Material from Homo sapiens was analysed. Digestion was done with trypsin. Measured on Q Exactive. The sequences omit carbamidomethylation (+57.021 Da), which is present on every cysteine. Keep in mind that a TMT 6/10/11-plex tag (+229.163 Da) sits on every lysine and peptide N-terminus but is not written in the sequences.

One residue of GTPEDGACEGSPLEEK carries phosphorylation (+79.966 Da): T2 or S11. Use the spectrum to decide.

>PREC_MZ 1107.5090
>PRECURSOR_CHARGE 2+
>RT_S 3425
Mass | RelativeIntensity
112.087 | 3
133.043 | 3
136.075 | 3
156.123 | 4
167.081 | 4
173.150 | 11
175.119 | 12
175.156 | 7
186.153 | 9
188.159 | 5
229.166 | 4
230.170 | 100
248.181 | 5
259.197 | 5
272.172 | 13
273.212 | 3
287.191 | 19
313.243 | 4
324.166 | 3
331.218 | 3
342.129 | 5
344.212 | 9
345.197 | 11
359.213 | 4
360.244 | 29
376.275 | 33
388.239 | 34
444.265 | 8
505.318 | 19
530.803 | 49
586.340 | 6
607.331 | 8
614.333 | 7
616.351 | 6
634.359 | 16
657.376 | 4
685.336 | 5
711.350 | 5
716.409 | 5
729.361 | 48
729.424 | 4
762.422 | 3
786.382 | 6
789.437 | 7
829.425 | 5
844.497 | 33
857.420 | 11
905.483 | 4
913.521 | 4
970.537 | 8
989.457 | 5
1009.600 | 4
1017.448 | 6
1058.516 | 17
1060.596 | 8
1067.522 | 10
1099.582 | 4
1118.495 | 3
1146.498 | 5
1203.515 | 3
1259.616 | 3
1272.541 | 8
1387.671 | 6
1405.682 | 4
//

It is S11, and not T2, that fits b2 at 388.239, b5 at 729.361 and b7 at 857.420. Result: site S11, GTPEDGACEGS[Phospho]PLEEK.

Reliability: 99%
Fragment matches: 376.275: y1, 505.318: y2, 634.359: y3, 844.497: y5, 287.191: b1, 388.239: b2, 614.333: b4, 729.361: b5, 786.382: b6, 857.420: b7, 1017.448: b8, 1146.498: b9, 1203.515: b10, 616.351: y3-H2O, 913.521: y6-H3PO4, 970.537: y7-H3PO4, 1099.582: y8-H3PO4, 1259.616: y9-H3PO4, 1387.671: y11-H3PO4, 711.350: b5-H2O, 1272.541: b11-H3PO4, 259.197: a1, 360.244: a2, 586.340: a4, 829.425: a7, 989.457: a8, 1118.495: a9, 1058.516: parent-H3PO4^2+, 342.129: internal-PED, 133.043: C(cam) immonium, 230.170: cleaved tag